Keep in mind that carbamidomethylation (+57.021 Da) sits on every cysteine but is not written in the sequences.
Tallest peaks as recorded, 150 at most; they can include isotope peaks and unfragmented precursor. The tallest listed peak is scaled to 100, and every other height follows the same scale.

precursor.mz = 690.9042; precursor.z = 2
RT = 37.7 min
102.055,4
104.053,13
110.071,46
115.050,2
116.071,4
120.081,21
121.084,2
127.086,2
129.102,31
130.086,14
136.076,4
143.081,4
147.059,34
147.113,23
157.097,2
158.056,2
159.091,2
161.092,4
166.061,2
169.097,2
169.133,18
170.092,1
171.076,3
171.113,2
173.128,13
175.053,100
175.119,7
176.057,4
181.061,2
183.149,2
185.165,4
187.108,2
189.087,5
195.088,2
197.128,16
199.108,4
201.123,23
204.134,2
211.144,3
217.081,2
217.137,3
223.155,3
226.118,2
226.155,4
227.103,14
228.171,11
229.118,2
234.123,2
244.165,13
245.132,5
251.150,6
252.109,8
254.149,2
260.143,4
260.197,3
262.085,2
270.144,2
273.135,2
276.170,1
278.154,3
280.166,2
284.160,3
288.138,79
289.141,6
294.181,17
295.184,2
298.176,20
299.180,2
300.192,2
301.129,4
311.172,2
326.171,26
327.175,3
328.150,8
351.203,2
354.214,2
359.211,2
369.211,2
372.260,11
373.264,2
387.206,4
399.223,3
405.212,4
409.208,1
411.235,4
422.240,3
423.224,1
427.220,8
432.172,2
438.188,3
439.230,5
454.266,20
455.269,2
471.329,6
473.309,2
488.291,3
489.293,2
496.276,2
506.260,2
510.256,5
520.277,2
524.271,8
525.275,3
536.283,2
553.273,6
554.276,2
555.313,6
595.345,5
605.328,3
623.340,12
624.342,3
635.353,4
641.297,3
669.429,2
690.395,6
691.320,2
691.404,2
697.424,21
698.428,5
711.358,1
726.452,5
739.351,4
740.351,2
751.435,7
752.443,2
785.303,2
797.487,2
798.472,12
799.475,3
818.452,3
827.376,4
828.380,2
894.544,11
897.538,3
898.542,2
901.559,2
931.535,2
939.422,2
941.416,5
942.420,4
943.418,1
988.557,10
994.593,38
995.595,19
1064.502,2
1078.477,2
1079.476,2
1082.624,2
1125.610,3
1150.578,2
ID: (carb)-MLVPVTPEVKPK
Est. probability: 99%
Mods: carbamylation on the N-terminus
Chemical formula: C63H109N15O17S
Bond coverage: 10 of 11
Species: Homo sapiens
Stretches of unproven order: P7-E8
Fragment annotation: 102.055: imm(E) | 104.053: imm(M) | 129.102: y1-H2O | 130.086: y1-NH3 | 147.059: a1 | 147.113: y1 | 169.133: internal VP-CO | 171.113: internal TP-CO | 173.128: internal VT-CO | 175.053: b1 | 176.057: b1 13C | 197.128: internal VP | 199.108: internal TP | 201.123: internal VT | 226.155: y2-H2O | 227.103: internal PE | 228.171: internal VK | 229.118: internal EV | 244.165: y2 | 260.143: a2 | 280.166: internal PVT-H2O | 288.138: b2 | 289.141: b2 13C | 298.176: internal PVT | 299.180: internal PVT 13C | 326.171: internal PEV | 327.175: internal PEV 13C | 328.150: internal TPE | 359.211: a3 | 372.260: y3 | 373.264: y3 13C | 387.206: b3 | 427.220: internal VTPE | 454.266: internal PEVK | 455.269: internal PEVK 13C | 471.329: y4 | 524.271: internal PVTPE | 525.275: internal PVTPE 13C | 623.340: internal PVTPEV | 624.342: internal PVTPEV 13C | 697.424: y6 | 698.428: y6 13C | 798.472: y7 | 799.475: y7 13C | 897.538: y8 | 898.542: y8 13C | 994.593: y9 | 995.595: y9 13C

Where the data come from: Material from Homo sapiens was analysed. Sample conditions: clinical group: histologically normal; time: adult; material: CD4+ T cells; extract: basic reversed-phase peptide fractionation; method: basic reversed-phase fractionation, LTQ Orbitrap Velos; fraction: 19. For these spectra the fragmentation method was HCD.